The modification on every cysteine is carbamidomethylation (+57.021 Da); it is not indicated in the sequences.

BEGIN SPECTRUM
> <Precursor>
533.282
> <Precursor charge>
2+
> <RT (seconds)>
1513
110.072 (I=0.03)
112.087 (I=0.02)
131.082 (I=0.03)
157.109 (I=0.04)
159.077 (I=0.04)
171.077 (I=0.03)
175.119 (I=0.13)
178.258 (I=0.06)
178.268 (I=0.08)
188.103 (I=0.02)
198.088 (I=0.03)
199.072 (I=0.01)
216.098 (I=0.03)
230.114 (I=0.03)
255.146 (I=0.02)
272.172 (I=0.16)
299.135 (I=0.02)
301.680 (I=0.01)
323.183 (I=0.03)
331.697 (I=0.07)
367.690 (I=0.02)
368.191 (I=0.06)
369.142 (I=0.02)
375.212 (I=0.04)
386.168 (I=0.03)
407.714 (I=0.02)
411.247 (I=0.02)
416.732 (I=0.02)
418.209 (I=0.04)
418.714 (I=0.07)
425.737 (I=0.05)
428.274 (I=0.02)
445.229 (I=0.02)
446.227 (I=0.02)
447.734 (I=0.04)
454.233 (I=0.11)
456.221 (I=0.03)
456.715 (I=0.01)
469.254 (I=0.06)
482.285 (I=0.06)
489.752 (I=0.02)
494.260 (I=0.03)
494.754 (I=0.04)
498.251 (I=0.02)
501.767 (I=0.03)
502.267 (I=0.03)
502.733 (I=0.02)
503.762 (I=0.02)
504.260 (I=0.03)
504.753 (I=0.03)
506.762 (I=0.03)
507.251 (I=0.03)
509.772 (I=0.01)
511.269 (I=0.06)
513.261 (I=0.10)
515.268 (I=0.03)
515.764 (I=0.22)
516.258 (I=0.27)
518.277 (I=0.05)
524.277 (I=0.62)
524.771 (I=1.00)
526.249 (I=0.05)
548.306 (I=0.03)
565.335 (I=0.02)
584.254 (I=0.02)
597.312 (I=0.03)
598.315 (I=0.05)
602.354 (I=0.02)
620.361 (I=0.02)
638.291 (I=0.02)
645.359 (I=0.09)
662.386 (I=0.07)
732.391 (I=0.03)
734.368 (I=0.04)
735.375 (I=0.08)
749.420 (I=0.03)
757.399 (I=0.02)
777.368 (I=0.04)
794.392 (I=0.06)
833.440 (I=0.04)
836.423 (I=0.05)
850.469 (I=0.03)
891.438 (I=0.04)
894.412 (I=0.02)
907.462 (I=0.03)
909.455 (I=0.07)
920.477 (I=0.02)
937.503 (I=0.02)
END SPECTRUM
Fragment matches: 110.072 is H immonium, 112.087 is R-NH3 immonium, 157.109 is y1-H2O, 175.119 is y1, 188.103 is a2, 198.088 is b2-H2O, 199.072 is b2-NH3, 216.098 is b2, 255.146 is y2-NH3, 272.172 is y2, 299.135 is b3-H2O, 323.183 is y5-NH3^2, 331.697 is y5^2, 375.212 is y6^2, 386.168 is b4-H2O, 411.247 is y3-NH3, 416.732 is y7-H2O^2, 425.737 is y7^2, 428.274 is y3, 446.227 is b8^2, 469.254 is y8^2, 524.277 is precursor-H2O^2, 524.771 is precursor-NH3^2, 548.306 is y4-NH3, 565.335 is y4, 638.291 is b6, 645.359 is y5-NH3, 662.386 is y5, 732.391 is y6-NH3, 749.420 is y6, 777.368 is b7-NH3, 794.392 is b7, 833.440 is y7-NH3, 850.469 is y7, 891.438 is b8, 920.477 is y8-NH3, 937.503 is y8
Match: QSTSPHRPR
Probability correct: 99%
PTMs: none
Theoretical neutral mass: 1064.5475 Da
Bonds covered: 8 of 8
Precursor neutral mass: 1064.549 Da
Order not shown by the fragments: none

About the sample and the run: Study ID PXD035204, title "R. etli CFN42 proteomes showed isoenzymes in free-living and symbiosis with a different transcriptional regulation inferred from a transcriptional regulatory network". Source organism: Rhizobium etli CFN 42. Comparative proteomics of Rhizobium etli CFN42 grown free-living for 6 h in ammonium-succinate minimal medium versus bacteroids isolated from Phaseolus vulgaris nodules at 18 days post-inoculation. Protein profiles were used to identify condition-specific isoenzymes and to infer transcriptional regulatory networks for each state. Conditions of this sample: strain: CFN42; material: free-living cells; setting: free-living culture; time: 6 h growth; medium: minimal medium with ammonium chloride and succinate. For digestion, trypsin was used. Recorded with HCD fragmentation (instrument: LTQ).